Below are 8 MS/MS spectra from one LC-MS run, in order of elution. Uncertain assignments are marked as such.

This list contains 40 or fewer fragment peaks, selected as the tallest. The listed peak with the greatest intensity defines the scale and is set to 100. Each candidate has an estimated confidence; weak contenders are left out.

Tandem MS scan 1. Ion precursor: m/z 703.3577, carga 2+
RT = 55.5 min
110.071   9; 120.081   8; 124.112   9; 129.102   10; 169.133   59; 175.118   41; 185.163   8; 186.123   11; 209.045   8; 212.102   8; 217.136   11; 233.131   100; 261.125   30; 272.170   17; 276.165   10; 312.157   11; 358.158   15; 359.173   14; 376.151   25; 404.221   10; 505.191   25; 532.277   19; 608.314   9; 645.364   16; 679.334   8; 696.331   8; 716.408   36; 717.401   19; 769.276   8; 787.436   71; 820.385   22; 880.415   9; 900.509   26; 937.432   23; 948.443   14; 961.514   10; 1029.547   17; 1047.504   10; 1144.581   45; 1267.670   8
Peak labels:
y1 +R 175.118
y2 +T 276.165
y3 +Q 404.221
y4 +Q 532.277
y5 +L 645.364
y6 +A 716.408
y7 +A 787.436
y8 +L 900.509
y9 +E 1029.547
y10 +D 1144.581
b2 +M(ox)I 261.125
b3 +D 376.151
b4 +E 505.191
a2 233.131
int(IDE) 358.158
Interpretation: M(ox)IDELAALQQTR picked at isotope +1 (0.99)

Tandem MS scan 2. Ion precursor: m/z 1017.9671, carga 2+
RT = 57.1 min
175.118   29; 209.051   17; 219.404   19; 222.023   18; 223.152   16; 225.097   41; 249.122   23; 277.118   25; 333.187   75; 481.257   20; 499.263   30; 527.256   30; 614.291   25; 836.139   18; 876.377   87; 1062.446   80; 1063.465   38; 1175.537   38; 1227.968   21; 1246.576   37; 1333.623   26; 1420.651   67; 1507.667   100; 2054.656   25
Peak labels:
y1 +R 175.118
y3 +SA 333.187
y8 876.377
y9 +W 1062.446
y10 +L 1175.537
y11 +A 1246.576
y13 +SS 1420.651
y14 +S 1507.667
b2 +EF 277.118
b4 +LH 527.256
b5 +S 614.291
a2 249.122
a4 499.263
int(HS) 225.097
Interpretation: EFLHSSSALWGNEQDSAR picked at isotope +1 (0.99)

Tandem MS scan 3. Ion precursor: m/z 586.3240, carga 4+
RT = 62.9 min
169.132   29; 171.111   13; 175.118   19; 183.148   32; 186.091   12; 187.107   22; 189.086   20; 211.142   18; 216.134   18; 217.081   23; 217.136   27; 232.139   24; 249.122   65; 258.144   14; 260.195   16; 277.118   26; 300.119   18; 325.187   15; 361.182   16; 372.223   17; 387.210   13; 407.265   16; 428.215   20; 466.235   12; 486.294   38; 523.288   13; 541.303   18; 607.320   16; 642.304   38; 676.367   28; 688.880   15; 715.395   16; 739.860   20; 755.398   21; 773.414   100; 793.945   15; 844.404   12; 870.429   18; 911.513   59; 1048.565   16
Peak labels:
y4 486.294
y7 +AGT 715.395
y9 +PV 911.513
y10 +H 1048.565
y13^2+ +NTL 688.880
y15^2+ +PL 793.945
b6 642.304
b7 +I 755.398
y2-H2O 258.144
b3-H2O 325.187
a2 187.107
int(PDS) 300.119
int(KPDS) 428.215
int(NTLH) 466.235
int(PVAGTP) 523.288
Interpretation: DVKPDSIPLNTLHPVAGTPLEK picked at isotope +1 (0.90)

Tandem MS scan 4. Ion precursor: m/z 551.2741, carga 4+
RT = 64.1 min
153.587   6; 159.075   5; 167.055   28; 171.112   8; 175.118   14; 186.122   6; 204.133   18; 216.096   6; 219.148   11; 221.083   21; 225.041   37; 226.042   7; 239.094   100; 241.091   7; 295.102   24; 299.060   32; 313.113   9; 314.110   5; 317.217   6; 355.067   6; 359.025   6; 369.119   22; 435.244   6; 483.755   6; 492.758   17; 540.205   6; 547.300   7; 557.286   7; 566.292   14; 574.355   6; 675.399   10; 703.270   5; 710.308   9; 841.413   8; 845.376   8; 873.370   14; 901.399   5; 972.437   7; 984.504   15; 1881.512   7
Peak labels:
y2 +GK 204.133
y3 +L 317.217
y6 +GSL 574.355
y7 +T 675.399
y9^2+ +GH 435.244
y10 +N(deam) 984.504
y10^2+ 492.758
y11^2+ +F 566.292
b2 +GL 171.112
b7 710.308
b8 +Y 873.370
b9 +V 972.437
y2-H2O 186.122
y10-H2O^2+ 483.755
y11-H2O^2+ 557.286
a8 845.376
Interpretation: GLAEHSDYVVFN(deam)GHTGSLLGK (0.90)

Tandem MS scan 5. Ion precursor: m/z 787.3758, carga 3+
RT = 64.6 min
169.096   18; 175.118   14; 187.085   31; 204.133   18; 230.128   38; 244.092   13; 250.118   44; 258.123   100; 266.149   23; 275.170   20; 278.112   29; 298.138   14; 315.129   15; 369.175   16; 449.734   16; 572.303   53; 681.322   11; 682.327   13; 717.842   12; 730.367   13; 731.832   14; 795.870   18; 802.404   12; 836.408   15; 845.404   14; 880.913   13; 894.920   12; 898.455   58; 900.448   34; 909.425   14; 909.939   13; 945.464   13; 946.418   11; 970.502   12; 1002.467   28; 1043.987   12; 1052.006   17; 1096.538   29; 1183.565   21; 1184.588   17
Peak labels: none made
Interpretation: unassigned

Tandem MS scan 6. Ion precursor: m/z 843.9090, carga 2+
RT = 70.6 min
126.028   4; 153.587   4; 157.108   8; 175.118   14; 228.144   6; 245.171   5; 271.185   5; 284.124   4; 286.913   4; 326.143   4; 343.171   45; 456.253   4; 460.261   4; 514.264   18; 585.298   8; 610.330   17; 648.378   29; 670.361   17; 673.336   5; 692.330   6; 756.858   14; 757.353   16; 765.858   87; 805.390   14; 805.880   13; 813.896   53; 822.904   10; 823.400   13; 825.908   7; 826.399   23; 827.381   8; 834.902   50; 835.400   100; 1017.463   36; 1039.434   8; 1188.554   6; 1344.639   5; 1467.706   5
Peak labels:
y1 +R 175.118
y6 648.378
y12 1344.639
y14^2+ +AD 765.858
b2 +RA 228.144
b3 +D 343.171
b4 +I 456.253
b5 +E 585.298
b7 +GY 805.390
b9 +PD(na) 1039.434
b14^2+ 756.858
y1-H2O 157.108
y14-NH3^2+ 757.353
b3-NH3 326.143
precursor-H2O^2+ 834.902
precursor-NH3^2+ 835.400
Interpretation: RADIEGYPDVGGLFR + a sodium ion in place of a proton (+21.982 Da) (site open) (0.90)

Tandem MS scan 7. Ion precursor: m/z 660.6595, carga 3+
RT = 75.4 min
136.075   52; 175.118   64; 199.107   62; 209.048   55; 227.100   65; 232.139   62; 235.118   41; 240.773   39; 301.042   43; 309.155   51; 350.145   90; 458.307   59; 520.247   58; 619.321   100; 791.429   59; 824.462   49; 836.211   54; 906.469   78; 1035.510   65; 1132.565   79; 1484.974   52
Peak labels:
y1 +R 175.118
y2 +G 232.139
y4 +IL 458.307
y7 +GFE 791.429
y8 +N(deam) 906.469
y9 +E 1035.510
y10 +P 1132.565
b5 520.247
b6 +V 619.321
int(PE-CO) 199.107
int(PE) 227.100
int(PH) 235.118
int(PHD) 350.145
Interpretation: VAPHDVPMPEN(deam)GFEILGR picked at isotope +1 (0.90)

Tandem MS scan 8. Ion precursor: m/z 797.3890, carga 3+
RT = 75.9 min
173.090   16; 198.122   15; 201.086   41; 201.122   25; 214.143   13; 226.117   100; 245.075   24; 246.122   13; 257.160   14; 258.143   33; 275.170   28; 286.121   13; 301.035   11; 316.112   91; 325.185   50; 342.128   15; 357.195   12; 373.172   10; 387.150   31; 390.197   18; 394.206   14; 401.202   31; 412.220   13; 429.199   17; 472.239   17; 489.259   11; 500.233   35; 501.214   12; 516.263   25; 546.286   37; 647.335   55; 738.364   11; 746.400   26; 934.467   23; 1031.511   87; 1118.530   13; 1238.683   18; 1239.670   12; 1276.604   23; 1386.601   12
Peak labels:
y2 +QK 275.170
y3 +D 390.197
y4 +V 489.259
y5 +G 546.286
y6 +T 647.335
y7 +V 746.400
y9 +GM 934.467
y10 +P 1031.511
y10^2+ 516.263
y11 +S 1118.530
y13 +GT 1276.604
b2 +AE 201.086
b3 +D 316.112
b4 +I 429.199
b5 +A 500.233
y2-H2O 257.160
y2-NH3 258.143
y3-NH3 373.172
y4-NH3 472.239
a2 173.090
a4 401.202
int(PQ-CO) 198.122
int(VT) 201.122
int(PQ) 226.117
int(ED) 245.075
int(PGM) 286.121
int(PQV) 325.185
int(PQVS) 412.220
Interpretation: AEDIAPQVSW(ox)GTSPGMVTGVDQK picked at isotope +1 (0.85)

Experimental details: Sample organism: Nitrospira moscoviensis. Sample conditions: run type: fraction series; strain: M-1; genome: NZ_CP011801.1; material: cells; medium: NOB mineral salts medium with nitrite; setting: membrane bioreactor, steady state; extract: soluble protein fraction, high pH reversed-phase fractionated; fraction: high pH fraction 5. Cleaved with trypsin. Instrument | Q Exactive.